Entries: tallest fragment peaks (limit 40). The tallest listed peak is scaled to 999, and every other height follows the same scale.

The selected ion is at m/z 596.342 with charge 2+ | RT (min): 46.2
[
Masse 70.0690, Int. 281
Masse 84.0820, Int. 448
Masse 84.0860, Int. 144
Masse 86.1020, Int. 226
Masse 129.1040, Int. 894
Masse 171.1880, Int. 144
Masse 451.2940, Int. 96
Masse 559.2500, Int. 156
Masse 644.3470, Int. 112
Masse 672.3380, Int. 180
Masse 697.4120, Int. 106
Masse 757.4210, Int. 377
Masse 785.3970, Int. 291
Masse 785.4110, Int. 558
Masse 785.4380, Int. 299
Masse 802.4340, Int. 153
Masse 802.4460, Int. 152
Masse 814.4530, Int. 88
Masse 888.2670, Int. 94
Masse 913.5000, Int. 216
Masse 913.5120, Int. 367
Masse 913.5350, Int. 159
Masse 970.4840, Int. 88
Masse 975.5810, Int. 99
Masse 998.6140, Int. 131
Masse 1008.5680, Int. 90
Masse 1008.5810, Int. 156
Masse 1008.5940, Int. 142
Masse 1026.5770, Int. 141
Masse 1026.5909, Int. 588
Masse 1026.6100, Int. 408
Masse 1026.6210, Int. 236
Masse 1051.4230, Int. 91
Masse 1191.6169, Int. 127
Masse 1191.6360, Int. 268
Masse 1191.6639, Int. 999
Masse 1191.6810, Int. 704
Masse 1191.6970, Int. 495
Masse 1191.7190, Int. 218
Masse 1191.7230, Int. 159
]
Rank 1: SEGRELIKIF
Estimated probability: 99%
Modified residues: none
Elemental formula: C54H90N14O16
Theoretical neutral mass: 1190.6659 Da
Bond coverage: 6 of 9
Source protein: Ubiquitin carboxyl-terminal hydrolase 24 (USP24, Q9UPU5)
Residues: 2216-2225
Protein's organism: Homo sapiens
Assigned peaks:
[
Masse 70.0690, Int. 281 ?
Masse 84.0820, Int. 448 K-NH3 immonium
Masse 84.0860, Int. 144 ?
Masse 86.1020, Int. 226 ?
Masse 129.1040, Int. 894 ?
Masse 171.1880, Int. 144 ?
Masse 451.2940, Int. 96 ?
Masse 559.2500, Int. 156 b5+
Masse 644.3470, Int. 112 ?
Masse 672.3380, Int. 180 b6+
Masse 697.4120, Int. 106 ?
Masse 757.4210, Int. 377 a7+
Masse 785.3970, Int. 291 ?
Masse 785.4110, Int. 558 b7+
Masse 785.4380, Int. 299 ?
Masse 802.4340, Int. 153 ?
Masse 802.4460, Int. 152 ?
Masse 814.4530, Int. 88 ?
Masse 888.2670, Int. 94 ?
Masse 913.5000, Int. 216 ?
Masse 913.5120, Int. 367 b8+
Masse 913.5350, Int. 159 ?
Masse 970.4840, Int. 88 ?
Masse 975.5810, Int. 99 y8+
Masse 998.6140, Int. 131 ?
Masse 1008.5680, Int. 90 ?
Masse 1008.5810, Int. 156 b9-H2O+
Masse 1008.5940, Int. 142 ?
Masse 1026.5770, Int. 141 ?
Masse 1026.5909, Int. 588 b9+
Masse 1026.6100, Int. 408 ?
Masse 1026.6210, Int. 236 ?
Masse 1051.4230, Int. 91 ?
Masse 1191.6169, Int. 127 ?
Masse 1191.6360, Int. 268 ?
Masse 1191.6639, Int. 999 ?
Masse 1191.6810, Int. 704 ?
Masse 1191.6970, Int. 495 ?
Masse 1191.7190, Int. 218 ?
Masse 1191.7230, Int. 159 ?
]

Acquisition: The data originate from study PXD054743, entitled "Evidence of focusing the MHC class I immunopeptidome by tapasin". Sampled organism(s): Homo sapiens. Digestion: none; peptides measured without protease treatment. Run on TripleTOF 5600.